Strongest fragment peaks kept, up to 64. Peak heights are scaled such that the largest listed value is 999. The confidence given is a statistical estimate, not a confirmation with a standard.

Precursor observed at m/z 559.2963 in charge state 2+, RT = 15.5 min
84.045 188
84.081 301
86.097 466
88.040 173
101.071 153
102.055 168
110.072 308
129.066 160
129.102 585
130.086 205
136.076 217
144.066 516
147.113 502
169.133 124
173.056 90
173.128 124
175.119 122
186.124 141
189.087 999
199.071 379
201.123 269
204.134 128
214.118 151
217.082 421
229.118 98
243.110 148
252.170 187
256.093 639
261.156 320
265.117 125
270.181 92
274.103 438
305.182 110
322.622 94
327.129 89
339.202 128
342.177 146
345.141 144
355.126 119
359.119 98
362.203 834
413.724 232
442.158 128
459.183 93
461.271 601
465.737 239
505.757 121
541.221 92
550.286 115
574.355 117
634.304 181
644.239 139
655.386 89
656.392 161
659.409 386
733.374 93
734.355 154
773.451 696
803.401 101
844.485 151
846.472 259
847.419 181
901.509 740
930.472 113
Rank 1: DTGANVVVTGGK, high, 99%
Mods: none | Molecular formula: C46H80N14O18 | Theoretical neutral mass: 1116.5775 Da | Error: +0.5 ppm | Intensity explained: 66% | Cleavages seen: 9 of 11 | From protein: T-complex protein 1 subunit theta (CCT8, P50990) | Residues the ladder does not order: D1-T2
Annotated peaks: 84.08: immonium K-NH3 | 88.04: a1 | 101.07: int(GA-CO) | 129.07: int(GA) | 129.10: y1-H2O | 130.09: y1-NH3 | 147.11: y1 | 173.13: int(VT-CO) | 186.12: y2-H2O | 189.09: a2 | 199.07: b2-H2O | 201.12: int(VT) | 204.13: y2 | 214.12: int(NV) | 217.08: b2 | 243.11: int(GAN) | 256.09: b3-H2O | 261.16: y3 | 274.10: b3 | 327.13: b4-H2O | 342.18: int(GANV) | 345.14: b4 | 362.20: y4 | 442.16: b5-NH3 | 459.18: b5 | 461.27: y5 | 541.22: b6-NH3 | 550.29: prec-H2O 2+ | 659.41: y7 | 773.45: y8 | 844.49: y9 | 901.51: y10

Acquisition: The origin of the sample is Homo sapiens. Conditions of this sample: run type: fraction series; strain: Hep3B; material: cells; health: hepatocellular carcinoma; method: Q Exactive, data-dependent LC-MS/MS; fraction: fraction 19. The fragmentation method was HCD.